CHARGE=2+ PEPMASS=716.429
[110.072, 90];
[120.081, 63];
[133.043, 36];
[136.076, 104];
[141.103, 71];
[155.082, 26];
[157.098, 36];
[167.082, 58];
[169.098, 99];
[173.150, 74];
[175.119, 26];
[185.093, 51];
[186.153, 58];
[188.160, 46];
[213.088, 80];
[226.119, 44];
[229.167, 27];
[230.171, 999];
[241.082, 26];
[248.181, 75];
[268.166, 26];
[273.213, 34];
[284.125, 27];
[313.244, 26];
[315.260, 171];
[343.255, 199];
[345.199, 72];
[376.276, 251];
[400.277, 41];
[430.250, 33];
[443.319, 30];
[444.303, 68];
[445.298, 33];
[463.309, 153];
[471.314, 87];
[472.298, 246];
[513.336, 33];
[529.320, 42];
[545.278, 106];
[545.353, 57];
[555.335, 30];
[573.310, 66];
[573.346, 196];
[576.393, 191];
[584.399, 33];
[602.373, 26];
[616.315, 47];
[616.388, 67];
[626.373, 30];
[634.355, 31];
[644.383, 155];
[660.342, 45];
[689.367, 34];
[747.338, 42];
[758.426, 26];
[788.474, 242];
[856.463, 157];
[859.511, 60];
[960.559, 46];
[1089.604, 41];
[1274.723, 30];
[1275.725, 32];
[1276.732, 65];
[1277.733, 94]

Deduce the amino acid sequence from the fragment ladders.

Given a precursor m/z of 716.429 and a charge of 2+, the neutral mass equals 1430.843 Da.

y-ion series, C-terminus onward, starting at 19.018 (water plus a proton):
y1 376.276: +357.258 = K(+229.16)
y2 463.309: +87.033 = S
y3 576.393: +113.084 = L/I
y5 788.474: +212.081 = tentatively D + P, order unknown
y6 859.511: +71.037 = A
y7 960.559: +101.048 = T
y8 1089.604: +129.045 = E
What is left from the last y ion to MH+: 342.25 = L/I with the terminal +229.16

b ions read from the N-terminal end; the starting point is a proton (1.007):
b1 343.255: +342.248 = L/I with the terminal +229.16
b2 472.298: +129.043 = E
b3 573.346: +101.048 = T
b4 644.383: +71.037 = A
b6 856.463: +212.080 = tentatively D + P, order unknown
From the last b ion to the whole peptide (MH+, less water): 557.38 = an unassigned stretch

Reading, N- to C-terminus: [TMT6plex]-LETA<gap 212.080>LSK[TMT6plex] (unresolved stretches are given as masses). Each L may be isoleucine.

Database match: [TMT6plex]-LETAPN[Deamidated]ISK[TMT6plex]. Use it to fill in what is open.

212.080 = PN[Deamidated] (calculated 212.080)
The peptide's calculated mass is 1430.839 Da.

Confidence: 0.99
Annotated peaks: 376.276 [y1+ +K[TMT6plex]]; 463.309 [y2+ +S]; 576.393 [y3+ +I]; 788.474 [y5+ +PN[Deamidated]]; 859.511 [y6+ +A]; 960.559 [y7+ +T]; 1089.604 [y8+ +E]; 343.255 [b1+ +[TMT6plex]-L]; 472.298 [b2+ +E]; 573.346 [b3+ +T]; 644.383 [b4+ +A]; 856.463 [b6+ +PN[Deamidated]]; 445.298 [y2-H2O+]; 555.335 [b3-H2O+]; 626.373 [b4-H2O+]; 315.260 [a1+]; 444.303 [a2+]; 545.353 [a3+]; 616.388 [a4+]; 141.103 [AP-CO internal]; 169.098 [AP internal]; 185.093 [PN[Deamidated]-CO internal]; 213.088 [PN[Deamidated] internal]; 284.125 [APN[Deamidated] internal]; 230.171 [whole tag]